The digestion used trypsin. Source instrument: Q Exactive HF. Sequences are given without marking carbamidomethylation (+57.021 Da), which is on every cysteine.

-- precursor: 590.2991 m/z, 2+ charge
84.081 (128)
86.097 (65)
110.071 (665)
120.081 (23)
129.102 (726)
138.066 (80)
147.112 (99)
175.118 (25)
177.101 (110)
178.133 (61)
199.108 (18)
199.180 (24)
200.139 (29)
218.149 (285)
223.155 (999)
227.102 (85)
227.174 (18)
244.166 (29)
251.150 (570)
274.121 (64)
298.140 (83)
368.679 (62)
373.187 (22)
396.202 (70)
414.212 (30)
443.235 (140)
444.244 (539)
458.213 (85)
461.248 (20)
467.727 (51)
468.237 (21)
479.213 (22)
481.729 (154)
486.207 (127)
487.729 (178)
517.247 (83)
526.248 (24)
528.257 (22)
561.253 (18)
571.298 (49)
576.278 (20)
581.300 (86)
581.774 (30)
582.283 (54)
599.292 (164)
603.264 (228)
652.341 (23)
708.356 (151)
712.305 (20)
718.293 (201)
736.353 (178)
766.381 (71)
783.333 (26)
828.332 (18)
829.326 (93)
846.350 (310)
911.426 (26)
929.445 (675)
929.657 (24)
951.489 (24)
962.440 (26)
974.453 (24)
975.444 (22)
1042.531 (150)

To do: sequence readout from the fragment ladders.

With m/z 590.2991 and charge 2+, the precursor has a neutral mass of 1178.584 Da.

y series (read from the C-terminus; start 19.018, water plus a proton):
y1 147.112: +128.094 = K
y2 218.149: +71.037 = A
y4 444.244: +226.095 = a gap that fits E + P (order open)
y5 581.300: +137.056 = H
y6 652.341: +71.041 = A
y7 766.381: +114.040 = N
y8 929.445: +163.064 = Y
y9 1042.531: +113.086 = L/I
MH+ - last y ion: 137.06 = H

b ions: N-terminus first, starting mass one proton (1.007):
b2 251.150: +250.143 = a gap that fits H + L/I (order open)
b3 414.212: +163.062 = Y
b4 528.257: +114.045 = N
b5 599.292: +71.035 = A
b6 736.353: +137.061 = H
b8 962.440: +226.087 = a gap that fits E + P (order open)
Subtracting water and the last b ion from MH+: 199.14 = a gap that fits A + K (order open)

Partial sequence: HLYNAH(226.087 Da)AK. Each L may be isoleucine.

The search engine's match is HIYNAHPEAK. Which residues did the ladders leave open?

226.087: PE, 226.095 by calculation
Calculated mass 1178.583 Da; observed 1178.584 Da.

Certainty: high, 99%
Peak identities:
a2	223.16
y1-H2O	129.10
y8	929.45
immonium H	110.07
b2	251.15
y4	444.24
y2	218.15
b6	736.35
b5	599.29
b8^2	481.73
a6	708.36
y9	1042.53
immonium K-NH3	84.08
internal-YNAH	486.21
y1	147.11
y5	581.30
internal-PE	227.10
b9^2	517.25
internal-PEA	298.14
y7	766.38
b3-H2O	396.20
immonium L/I	86.10
b6^2	368.68
a5	571.30
b3	414.21
y2-H2O	200.14
b8	962.44
y8-H2O	911.43
y6	652.34
b4	528.26
internal-PE-CO	199.11